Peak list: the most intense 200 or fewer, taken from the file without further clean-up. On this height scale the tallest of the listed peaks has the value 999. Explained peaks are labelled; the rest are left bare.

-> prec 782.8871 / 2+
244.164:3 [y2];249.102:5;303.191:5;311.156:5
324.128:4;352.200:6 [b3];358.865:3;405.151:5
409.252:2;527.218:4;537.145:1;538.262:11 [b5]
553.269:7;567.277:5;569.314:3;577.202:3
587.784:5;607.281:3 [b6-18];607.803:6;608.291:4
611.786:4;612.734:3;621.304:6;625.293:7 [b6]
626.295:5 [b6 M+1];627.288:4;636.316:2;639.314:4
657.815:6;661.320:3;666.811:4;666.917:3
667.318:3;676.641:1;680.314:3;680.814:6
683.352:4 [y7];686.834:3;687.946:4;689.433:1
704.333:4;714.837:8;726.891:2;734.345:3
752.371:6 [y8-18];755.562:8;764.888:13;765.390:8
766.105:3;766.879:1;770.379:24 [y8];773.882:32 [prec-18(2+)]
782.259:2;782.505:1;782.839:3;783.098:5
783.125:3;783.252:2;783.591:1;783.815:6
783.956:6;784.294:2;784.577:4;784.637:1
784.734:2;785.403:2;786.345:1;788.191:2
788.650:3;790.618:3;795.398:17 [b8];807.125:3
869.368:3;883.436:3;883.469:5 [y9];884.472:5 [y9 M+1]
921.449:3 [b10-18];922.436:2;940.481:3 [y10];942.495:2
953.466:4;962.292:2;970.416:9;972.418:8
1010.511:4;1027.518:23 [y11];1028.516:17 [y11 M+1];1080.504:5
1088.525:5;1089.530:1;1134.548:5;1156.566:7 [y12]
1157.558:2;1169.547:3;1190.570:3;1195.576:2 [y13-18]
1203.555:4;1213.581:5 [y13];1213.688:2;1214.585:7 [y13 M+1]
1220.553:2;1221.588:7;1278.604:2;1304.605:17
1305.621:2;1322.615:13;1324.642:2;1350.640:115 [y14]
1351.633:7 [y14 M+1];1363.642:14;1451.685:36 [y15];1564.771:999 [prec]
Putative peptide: ITHGESGLSGGHSTPK
Estimated confidence: fairly high
Calculated monoisotopic mass: 1563.7641 Da | Precursor mass error: -2.9 ppm | Share of listed intensity explained: 79% | Backbone bonds with an ion: 10 of 15 | Neutral mass: 1563.760 Da | Order not fixed by the main ion series: G10-T14, P15-K16

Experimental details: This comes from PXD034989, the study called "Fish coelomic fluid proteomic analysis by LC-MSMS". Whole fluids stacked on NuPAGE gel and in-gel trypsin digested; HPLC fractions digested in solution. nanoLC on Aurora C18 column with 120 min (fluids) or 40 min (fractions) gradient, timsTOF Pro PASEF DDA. Experimental condition: organism: Oncorhynchus mykiss. Digested with trypsin. Instrument of acquisition: timsTOF Pro.